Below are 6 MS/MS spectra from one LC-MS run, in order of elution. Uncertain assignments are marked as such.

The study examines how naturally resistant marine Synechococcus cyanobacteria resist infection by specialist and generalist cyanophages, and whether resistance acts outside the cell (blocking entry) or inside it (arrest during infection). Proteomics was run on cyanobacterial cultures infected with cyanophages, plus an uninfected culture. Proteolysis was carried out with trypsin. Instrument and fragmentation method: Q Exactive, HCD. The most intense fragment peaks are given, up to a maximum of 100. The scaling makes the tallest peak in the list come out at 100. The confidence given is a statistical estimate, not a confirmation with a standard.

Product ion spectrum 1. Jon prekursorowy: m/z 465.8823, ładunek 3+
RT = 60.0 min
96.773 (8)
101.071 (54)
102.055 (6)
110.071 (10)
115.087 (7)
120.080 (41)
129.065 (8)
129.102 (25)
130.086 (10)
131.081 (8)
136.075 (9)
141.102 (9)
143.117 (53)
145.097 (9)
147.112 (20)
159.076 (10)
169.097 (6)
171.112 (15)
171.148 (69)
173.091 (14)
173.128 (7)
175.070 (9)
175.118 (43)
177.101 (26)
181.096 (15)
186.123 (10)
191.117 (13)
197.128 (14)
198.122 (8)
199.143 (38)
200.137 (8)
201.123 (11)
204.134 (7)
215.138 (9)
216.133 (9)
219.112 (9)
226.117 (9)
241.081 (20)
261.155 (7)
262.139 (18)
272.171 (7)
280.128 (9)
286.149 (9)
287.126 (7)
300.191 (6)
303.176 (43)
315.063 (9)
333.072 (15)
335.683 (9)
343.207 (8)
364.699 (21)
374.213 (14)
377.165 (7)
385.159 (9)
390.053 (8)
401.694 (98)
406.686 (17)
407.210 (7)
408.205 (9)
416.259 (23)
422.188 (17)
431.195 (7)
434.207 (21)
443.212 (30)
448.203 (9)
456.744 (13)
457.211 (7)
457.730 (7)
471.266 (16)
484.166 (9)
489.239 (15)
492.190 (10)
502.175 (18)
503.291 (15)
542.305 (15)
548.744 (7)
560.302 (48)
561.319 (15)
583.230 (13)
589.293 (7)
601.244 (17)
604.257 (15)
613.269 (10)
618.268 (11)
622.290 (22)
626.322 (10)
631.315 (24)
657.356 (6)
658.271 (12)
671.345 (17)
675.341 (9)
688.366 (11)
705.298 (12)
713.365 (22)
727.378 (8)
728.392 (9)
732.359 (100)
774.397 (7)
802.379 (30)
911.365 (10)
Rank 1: AVEK(+57.02)ANSFDDDK
Certainty: outside chance
Neutral mass: 1394.625 Da
What each peak is: 143.117 is a2, 120.080 is immonium F, 129.102 is y1-H2O, 147.112 is y1, 262.139 is y2, 171.112 is b2, 604.257 is y10-H2O++, 911.365 is y8, 613.269 is y10++, 130.086 is y1-NH3, 492.190 is y4, 335.683 is b6++, 548.744 is y9++, 377.165 is y3, 102.055 is immonium E

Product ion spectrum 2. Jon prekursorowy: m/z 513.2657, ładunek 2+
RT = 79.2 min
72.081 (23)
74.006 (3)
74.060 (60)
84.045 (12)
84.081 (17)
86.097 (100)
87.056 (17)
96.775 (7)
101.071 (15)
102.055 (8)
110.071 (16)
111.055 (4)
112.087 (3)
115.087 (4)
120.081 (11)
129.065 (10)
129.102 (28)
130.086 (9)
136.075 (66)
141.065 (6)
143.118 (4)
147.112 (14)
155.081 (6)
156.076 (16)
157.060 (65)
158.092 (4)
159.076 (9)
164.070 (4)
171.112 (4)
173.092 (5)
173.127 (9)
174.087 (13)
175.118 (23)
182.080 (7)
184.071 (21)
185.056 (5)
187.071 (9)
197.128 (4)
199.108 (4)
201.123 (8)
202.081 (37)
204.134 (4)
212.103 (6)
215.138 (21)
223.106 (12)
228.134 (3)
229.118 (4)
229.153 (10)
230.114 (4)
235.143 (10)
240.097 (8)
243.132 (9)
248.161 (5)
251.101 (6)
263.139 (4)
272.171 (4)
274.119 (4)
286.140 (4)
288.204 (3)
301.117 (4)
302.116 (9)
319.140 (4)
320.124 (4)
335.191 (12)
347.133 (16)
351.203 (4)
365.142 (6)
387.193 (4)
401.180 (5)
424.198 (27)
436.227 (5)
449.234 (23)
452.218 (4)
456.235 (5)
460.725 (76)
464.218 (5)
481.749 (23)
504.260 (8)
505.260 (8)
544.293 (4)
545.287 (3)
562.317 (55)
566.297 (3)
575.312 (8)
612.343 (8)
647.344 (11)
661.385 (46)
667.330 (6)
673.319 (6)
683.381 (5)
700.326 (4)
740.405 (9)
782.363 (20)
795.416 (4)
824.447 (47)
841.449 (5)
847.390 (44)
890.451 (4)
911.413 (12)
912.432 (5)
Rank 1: (+57.02)-GSYVLNSTK
Certainty: favoured
Neutral mass: 1024.517 Da
What each peak is: 86.097 is immonium L/I, 136.075 is immonium Y, 74.060 is immonium T, 562.317 is y5, 824.447 is y7, 661.385 is y6, 202.081 is b2, 129.102 is y1-H2O, 72.081 is immonium V, 449.234 is y4, 184.071 is b2-H2O, 84.081 is immonium K-NH3, 87.056 is a1, 347.133 is b3-H2O, 147.112 is y1, 174.087 is a2, 335.191 is y3, 130.086 is y1-NH3, 504.260 is precursor-H2O++, 365.142 is b3, 248.161 is y2, 545.287 is y5-NH3

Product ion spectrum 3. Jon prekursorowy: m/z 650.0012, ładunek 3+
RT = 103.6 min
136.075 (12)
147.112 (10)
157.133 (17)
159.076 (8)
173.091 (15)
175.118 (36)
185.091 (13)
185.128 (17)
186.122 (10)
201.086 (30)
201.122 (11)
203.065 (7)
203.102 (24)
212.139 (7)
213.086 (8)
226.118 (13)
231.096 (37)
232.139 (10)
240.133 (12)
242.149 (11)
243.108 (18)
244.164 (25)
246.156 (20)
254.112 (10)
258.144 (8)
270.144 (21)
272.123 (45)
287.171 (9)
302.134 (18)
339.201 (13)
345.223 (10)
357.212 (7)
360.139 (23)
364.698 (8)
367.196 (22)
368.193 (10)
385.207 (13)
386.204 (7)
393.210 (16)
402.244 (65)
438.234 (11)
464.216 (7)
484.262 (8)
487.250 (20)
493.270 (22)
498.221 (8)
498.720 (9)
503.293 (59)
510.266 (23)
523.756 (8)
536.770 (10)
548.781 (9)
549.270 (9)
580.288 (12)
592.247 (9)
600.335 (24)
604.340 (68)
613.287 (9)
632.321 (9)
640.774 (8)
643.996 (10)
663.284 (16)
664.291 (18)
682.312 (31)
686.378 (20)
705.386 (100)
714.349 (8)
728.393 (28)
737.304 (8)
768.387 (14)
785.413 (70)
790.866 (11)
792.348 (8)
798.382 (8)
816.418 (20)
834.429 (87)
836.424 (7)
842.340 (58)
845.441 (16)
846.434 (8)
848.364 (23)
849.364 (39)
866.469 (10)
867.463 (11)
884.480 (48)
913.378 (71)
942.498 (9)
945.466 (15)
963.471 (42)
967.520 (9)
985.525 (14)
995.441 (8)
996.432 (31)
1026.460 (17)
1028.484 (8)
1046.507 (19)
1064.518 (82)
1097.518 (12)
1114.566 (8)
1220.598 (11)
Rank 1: TK(+57.02)AEIQGVTEETTTGVAR
Certainty: uncertain
Competing matches: (+57.02)-TKAEIQGVTEETTTGVAR [outside chance]
These differ only in where the modification sits.
Neutral mass: 1946.982 Da
What each peak is, assuming the first: 705.386 is y7, 834.429 is y8, 1064.518 is y10, 785.413 is b7, 604.340 is y6, 402.244 is y4, 503.293 is y5, 884.480 is b8, 963.471 is y9, 231.096 is int TE, 175.118 is y1, 201.086 is int AE, 728.393 is b6, 203.102 is int TT, 600.335 is b5, 360.139 is int TEE, 493.270 is b9++, 270.144 is b2-NH3, 246.156 is y2, 487.250 is b4, 816.418 is y8-H2O, 1046.507 is y10-H2O, 393.210 is b7++, 945.466 is y9-H2O, 173.091 is int AE-CO, 768.387 is b7-NH3, 985.525 is b9, 185.091 is int TT-H2O, 240.133 is int GVT-H2O, 1220.598 is y12, 867.463 is b8-NH3, 201.122 is int VT, 242.149 is int IQ, 345.223 is y3, 866.469 is b8-H2O, 643.996 is precursor-H2O+++, 368.193 is int K(+57.02)AE-H2O, 287.171 is b2, 967.520 is b9-H2O, 548.781 is b10-H2O++, 364.698 is b6++, 213.086 is int TE-H2O, 258.144 is int GVT, 1114.566 is b10, 523.756 is y10-H2O++, 484.262 is b9-H2O++, 714.349 is b13-H2O++, 159.076 is int TG, 386.204 is int K(+57.02)AE

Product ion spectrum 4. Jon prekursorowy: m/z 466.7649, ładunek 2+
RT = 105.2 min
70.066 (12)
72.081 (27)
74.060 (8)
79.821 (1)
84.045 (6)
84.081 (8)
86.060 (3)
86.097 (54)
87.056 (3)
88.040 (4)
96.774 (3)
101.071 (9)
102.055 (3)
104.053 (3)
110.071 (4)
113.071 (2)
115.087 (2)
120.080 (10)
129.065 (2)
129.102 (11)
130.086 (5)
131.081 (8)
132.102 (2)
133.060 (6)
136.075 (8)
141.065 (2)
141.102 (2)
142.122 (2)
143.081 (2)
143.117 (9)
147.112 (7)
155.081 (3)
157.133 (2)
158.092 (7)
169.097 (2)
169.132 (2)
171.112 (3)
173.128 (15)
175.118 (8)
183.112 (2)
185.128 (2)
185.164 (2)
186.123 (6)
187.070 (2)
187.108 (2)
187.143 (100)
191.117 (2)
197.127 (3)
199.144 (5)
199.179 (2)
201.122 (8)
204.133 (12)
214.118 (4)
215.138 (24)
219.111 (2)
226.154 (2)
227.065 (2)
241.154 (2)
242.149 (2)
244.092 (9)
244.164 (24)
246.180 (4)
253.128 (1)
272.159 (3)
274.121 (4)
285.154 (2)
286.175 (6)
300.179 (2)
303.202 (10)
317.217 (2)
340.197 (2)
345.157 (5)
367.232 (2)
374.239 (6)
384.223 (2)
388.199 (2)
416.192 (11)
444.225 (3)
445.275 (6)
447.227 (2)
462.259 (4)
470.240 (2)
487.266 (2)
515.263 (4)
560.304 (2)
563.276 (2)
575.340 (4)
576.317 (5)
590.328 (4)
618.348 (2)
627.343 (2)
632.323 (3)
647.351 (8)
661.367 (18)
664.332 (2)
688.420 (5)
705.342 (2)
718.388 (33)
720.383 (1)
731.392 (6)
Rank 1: TIAAMAAVK(+57.02)
Certainty: favoured
Neutral mass: 931.515 Da
What each peak is: 187.143 is a2, 86.097 is immonium L/I, 718.388 is y7, 72.081 is immonium V, 215.138 is b2, 204.133 is y1, 303.202 is y2, 143.117 is int AV-CO, 74.060 is a1, 647.351 is y6, 445.275 is y4, 286.175 is b3, 374.239 is y3, 186.123 is y1-H2O, 345.157 is int AAMA, 576.317 is y5, 274.121 is int AAM, 197.127 is b2-H2O, 171.112 is int AV, 104.053 is immonium M, 115.087 is int AA-CO, 143.081 is int AA, 187.108 is y1-NH3, 157.133 is int IA-CO, 470.240 is b5-H2O, 242.149 is int AAV, 185.128 is int IA

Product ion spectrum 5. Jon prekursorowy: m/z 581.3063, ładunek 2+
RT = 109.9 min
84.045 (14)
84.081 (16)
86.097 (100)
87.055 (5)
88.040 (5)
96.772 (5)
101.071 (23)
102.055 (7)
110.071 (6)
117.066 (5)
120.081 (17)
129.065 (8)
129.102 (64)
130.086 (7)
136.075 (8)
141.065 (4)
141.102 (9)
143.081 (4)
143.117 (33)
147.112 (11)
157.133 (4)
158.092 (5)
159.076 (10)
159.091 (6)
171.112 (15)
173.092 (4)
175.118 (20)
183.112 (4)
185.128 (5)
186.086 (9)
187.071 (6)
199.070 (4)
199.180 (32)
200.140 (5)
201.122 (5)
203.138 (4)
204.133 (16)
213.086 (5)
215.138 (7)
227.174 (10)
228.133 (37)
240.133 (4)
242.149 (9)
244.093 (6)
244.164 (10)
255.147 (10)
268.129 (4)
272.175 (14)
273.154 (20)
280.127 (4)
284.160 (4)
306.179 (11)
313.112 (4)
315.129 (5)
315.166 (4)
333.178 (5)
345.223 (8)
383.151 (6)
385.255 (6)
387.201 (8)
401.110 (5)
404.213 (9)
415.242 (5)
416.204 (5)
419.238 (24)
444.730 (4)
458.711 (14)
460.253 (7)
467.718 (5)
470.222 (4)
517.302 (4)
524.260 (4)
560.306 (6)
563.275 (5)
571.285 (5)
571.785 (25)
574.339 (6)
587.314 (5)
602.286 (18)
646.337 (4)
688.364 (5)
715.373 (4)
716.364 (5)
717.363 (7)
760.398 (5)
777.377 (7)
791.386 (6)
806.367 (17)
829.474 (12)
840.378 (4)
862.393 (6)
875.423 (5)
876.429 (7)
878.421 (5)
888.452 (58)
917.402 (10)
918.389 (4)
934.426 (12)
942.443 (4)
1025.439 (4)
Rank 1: LLQC(+57.02)ELAEGK isolated at M+1
Certainty: secure
Mods: carbamidomethylation on C4 | Theoretical neutral mass: 1159.5907 Da | Neutral mass: 1160.598 Da (M+1 peak)
What each peak is: 86.097 is immonium L/I, 129.102 is y1-H2O, 199.180 is a2, 101.071 is immonium Q, 806.367 is y7, 204.133 is y2, 84.081 is immonium K-NH3, 458.711 is y8-H2O++, 84.045 is immonium E-H2O, 934.426 is y8, 147.112 is y1, 917.402 is y8-NH3, 227.174 is b2, 404.213 is y4, 130.086 is y1-NH3, 102.055 is immonium E, 467.718 is y8++, 333.178 is y3, 517.302 is y5, 646.337 is y6, 524.260 is y9++, 315.166 is y3-H2O

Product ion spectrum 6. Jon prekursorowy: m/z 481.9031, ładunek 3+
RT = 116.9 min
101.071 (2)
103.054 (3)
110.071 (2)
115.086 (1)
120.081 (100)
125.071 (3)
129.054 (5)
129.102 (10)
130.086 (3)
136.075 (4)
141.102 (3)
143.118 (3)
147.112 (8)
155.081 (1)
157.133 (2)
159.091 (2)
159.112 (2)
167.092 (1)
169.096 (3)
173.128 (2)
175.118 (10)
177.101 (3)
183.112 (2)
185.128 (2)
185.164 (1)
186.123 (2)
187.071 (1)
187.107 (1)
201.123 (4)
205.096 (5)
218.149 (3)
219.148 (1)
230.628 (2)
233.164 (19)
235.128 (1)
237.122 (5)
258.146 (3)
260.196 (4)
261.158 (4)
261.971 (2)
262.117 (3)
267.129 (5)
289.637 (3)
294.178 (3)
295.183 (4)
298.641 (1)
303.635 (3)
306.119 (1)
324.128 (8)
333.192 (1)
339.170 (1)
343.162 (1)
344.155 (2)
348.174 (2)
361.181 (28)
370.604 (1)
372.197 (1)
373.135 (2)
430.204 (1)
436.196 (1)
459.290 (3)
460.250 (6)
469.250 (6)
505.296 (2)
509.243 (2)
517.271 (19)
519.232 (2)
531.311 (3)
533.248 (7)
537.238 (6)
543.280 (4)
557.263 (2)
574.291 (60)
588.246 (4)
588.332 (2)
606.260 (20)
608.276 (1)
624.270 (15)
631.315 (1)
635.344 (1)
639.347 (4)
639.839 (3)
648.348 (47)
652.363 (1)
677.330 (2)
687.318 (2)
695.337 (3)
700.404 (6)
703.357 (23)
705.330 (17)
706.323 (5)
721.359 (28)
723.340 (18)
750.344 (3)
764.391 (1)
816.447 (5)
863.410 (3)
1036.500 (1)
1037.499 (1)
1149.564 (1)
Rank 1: (+57.02)-EHGGVSVFGGVGER
Certainty: favoured
Competing matches: EH(+57.02)GGVSVFGGVGER [outside chance]; E(+57.02)HGGVSVFGGVGER [outside chance]
These differ only in where the modification sits.
Neutral mass: 1442.687 Da
What each peak is, assuming the first: 120.081 is immonium F, 574.291 is y6, 721.359 is y7, 361.181 is y3, 606.260 is b6-H2O, 517.271 is y5, 723.340 is b7, 705.330 is b7-H2O, 624.270 is b6, 175.118 is y1, 324.128 is b2, 460.250 is y4, 537.238 is b5, 205.096 is int FG, 169.096 is int VS-H2O, 262.117 is int FGG, 177.101 is int FG-CO, 303.635 is b6-H2O++, 344.155 is y3-NH3, 519.232 is b5-H2O, 230.628 is y4++, 110.071 is immonium H, 509.243 is a5, 159.112 is int VS-CO, 557.263 is y6-NH3, 187.071 is b1, 343.162 is int GVGE, 187.107 is int VS, 306.119 is b2-H2O